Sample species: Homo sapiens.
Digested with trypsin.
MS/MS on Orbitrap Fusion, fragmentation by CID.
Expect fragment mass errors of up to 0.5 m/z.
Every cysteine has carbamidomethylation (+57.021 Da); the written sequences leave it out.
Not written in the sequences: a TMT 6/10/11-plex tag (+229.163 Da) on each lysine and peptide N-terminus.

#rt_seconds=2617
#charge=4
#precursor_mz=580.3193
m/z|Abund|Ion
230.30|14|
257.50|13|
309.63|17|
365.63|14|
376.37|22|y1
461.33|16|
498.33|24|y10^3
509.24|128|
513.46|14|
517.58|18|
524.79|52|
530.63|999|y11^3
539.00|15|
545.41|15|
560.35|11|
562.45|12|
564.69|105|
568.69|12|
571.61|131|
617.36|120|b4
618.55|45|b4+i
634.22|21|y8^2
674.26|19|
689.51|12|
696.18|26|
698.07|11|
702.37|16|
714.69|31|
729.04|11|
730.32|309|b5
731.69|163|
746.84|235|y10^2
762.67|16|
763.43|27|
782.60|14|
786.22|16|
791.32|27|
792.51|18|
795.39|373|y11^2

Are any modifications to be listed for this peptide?
Yes, the peptide has oxidation on M11.

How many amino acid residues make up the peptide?
Its length is 16 residues.

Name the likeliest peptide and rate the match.
ACVGLPPQNHM[Oxidation]LLEHK (0.99)